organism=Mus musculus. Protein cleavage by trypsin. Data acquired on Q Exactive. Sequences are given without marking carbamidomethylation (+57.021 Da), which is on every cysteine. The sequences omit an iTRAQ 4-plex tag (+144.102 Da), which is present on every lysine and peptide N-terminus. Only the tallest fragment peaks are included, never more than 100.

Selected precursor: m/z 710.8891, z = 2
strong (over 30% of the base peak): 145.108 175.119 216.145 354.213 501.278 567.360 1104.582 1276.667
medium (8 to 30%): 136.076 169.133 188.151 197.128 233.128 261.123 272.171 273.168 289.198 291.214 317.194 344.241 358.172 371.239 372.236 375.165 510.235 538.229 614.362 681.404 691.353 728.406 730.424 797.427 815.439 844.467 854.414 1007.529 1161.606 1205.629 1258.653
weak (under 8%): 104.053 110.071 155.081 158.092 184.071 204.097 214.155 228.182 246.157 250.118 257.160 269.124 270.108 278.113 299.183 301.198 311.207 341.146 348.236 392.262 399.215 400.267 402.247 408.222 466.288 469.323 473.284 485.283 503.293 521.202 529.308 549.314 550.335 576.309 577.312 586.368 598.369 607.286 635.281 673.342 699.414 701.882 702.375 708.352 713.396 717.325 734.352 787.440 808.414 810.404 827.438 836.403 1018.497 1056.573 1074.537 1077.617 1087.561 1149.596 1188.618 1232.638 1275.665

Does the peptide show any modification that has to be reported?
Modifications to report: none.

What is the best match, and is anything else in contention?
ATPYNYPVPVR
Confidence: 0.99
Other candidates: none in contention

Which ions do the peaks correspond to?
y1 (175.119); y3 (371.239); y5 (567.360); y6 (730.424); y7 (844.467); y8 (1007.529); y9 (1104.582); y10 (1205.629); b1 (216.145); b2 (317.194); b4 (577.312); b5 (691.353); b6 (854.414); y1-NH3 (158.092); y2-NH3 (257.160); y3-NH3 (354.213); y5-NH3 (550.335); y6-NH3 (713.396); y7-NH3 (827.438); y9-NH3 (1087.561); b2-H2O (299.183); b5-H2O (673.342); b6-H2O (836.403); a1 (188.151); a2 (289.198); a4 (549.314); precursor-H2O++ (701.882); precursor-NH3++ (702.375); internal PV-CO (169.133); internal PV (197.128); internal PY-CO (233.128); internal YN-CO (250.118); internal PY (261.123); internal YN (278.113); internal PYN (375.165); internal PYNY (538.229); internal PYNYP (635.281); internal PYNYPV (734.352); immonium Y (136.076); whole tag (145.108)

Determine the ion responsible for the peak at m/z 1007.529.
The peak at m/z 1007.529 is the ion y8, which here means the last 8 residues (YNYPVPVR), charge 1+.

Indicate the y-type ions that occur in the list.
y1, y3, y5, y6, y7, y8, y9 and y10.

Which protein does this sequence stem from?
NADH dehydrogenase [ubiquinone] 1 alpha subcomplex subunit 3 (Ndufa3, Q9CQ91), residues 48 to 58.

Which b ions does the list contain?
b1, b2, b4, b5 and b6.